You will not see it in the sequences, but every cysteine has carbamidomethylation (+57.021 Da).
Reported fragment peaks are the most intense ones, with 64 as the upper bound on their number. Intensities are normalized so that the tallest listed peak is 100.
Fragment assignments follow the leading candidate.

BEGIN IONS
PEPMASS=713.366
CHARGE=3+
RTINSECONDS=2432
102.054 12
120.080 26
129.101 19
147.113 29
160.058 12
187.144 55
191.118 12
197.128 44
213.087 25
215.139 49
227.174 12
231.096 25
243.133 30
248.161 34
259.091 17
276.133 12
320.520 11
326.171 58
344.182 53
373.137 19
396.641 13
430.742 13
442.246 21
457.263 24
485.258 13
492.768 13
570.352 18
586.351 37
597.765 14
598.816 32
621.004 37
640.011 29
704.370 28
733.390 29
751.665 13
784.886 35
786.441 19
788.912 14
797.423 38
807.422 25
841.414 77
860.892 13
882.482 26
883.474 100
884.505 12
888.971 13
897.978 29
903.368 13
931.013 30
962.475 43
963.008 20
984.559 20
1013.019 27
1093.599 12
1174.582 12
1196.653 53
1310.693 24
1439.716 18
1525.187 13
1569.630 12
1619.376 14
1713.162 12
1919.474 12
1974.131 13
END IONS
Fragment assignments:
mz,ion
147.113,y(1)
586.351,y(4)
786.441,y(6)
883.474,y(7)
442.246,y(7)++
492.768,y(8)++
598.816,y(10)++
1439.716,y(12)
841.414,y(14)++
962.475,y(16)++
1013.019,y(17)++
215.139,b(2)
344.182,b(3)
457.263,b(4)
570.352,b(5)
129.101,y(1)-H2O
197.128,b(2)-H2O
326.171,b(3)-H2O
187.144,a(2)
213.087,int(PD)
227.174,int(LL)
231.096,int(TE)
243.133,int(EL)
259.091,int(EE)
373.137,int(EEN)
102.054,Imm-E
Hits: {"LTELLEENPDTPEAPRWK": "secure, 99%"}
Formula: C95H148N24O32; Calculated mass: 2137.0691 Da; Source protein: Dystonin (DST, Q03001); Order not shown by the fragments: E7-N8, P9-D10, E13-A14, P15-W17

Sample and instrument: This sample is of Homo sapiens origin. For digestion, trypsin was used. Tandem mass spectra were obtained by HCD.